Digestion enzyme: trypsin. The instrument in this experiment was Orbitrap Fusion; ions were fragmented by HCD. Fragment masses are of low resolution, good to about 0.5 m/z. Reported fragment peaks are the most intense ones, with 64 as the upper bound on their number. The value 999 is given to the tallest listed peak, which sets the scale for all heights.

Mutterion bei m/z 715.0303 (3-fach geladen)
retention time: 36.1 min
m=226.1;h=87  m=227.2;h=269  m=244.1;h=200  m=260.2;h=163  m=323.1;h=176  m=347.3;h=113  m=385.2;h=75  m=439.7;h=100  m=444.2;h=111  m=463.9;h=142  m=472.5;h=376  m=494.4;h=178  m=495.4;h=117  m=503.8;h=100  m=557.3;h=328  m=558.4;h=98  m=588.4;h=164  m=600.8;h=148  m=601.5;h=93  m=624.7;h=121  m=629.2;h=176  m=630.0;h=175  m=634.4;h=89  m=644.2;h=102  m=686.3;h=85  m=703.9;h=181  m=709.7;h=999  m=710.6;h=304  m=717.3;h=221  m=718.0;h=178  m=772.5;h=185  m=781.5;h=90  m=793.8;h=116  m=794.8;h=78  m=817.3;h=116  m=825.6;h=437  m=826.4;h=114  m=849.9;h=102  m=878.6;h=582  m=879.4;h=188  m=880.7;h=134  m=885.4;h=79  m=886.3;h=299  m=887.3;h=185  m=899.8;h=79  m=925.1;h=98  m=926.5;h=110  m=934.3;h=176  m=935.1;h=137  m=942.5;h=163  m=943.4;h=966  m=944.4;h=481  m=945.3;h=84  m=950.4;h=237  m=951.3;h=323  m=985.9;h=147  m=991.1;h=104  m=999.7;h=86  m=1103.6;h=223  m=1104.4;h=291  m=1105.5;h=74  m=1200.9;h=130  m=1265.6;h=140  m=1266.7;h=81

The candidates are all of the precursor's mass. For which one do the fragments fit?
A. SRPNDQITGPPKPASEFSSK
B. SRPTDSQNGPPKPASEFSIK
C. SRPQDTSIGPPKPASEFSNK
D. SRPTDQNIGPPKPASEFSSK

Selected: B, SRPTDSQNGPPKPASEFSIK. Matching the b and y ions to the spectrum gives 2 for A, 27 for B, 15 for C and 4 for D.

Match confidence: 0.99
Interpreted peaks:
b2-H2O	226.1
b2-NH3	227.2
b2	244.1
y2	260.2
b3-H2O or b6++	323.1
y3	347.3
b9++	472.5
y4	494.4
y9++	503.8
b5	557.3
b5 isotope	558.4
y11++	600.8
b6	644.2
y13++ or y19+++	686.3
b14++	717.3
b7	772.5
y7	781.5
y15++	793.8
b16++	825.6
y8	878.6
y8 isotope	879.4
b8	886.3
b8 isotope	887.3
b9-NH3	926.5
b18++	942.5
b9	943.4
b9 isotope	944.4
y18++	950.4
y10	1103.6
b12	1265.6
b12 isotope	1266.7